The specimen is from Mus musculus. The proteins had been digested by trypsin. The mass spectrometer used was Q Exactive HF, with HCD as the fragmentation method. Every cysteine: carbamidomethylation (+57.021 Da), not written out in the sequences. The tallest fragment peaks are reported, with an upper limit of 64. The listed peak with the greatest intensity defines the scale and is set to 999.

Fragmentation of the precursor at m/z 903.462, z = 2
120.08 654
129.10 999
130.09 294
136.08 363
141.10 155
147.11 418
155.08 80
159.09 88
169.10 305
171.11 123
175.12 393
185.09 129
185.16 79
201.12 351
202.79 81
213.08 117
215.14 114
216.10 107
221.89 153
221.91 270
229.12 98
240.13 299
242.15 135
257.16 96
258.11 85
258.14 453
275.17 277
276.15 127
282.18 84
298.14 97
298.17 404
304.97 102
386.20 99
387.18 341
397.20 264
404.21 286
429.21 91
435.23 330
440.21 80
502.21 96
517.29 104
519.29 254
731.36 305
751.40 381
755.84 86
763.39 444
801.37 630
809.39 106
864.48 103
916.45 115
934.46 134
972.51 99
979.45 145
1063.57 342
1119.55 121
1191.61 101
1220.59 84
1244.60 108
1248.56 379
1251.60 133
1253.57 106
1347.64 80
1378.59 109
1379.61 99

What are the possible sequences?
- KEEDLQAQISFLQEK, probability 0.99

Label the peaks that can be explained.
{"imm(F)": 120.08, "y_1-H2O": 129.10, "y_1-NH3": 130.09, "y_1": 147.11, "b_2-H2O": 240.13, "b_2": 258.14, "y_2": 276.15, "y_3-H2O": 386.20, "b_3": 387.18, "y_3": 404.21, "b_4": 502.21, "y_4": 517.29, "y_6": 751.40, "y_7": 864.48, "y_9": 1063.57}

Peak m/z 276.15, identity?
For m/z 276.15, the assignment is y_2: the last 2 residues (EK), charge 1+.

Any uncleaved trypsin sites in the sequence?
It contains 1, located after K1.

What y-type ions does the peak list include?
y1, y2, y3, y4, y6, y7 and y9.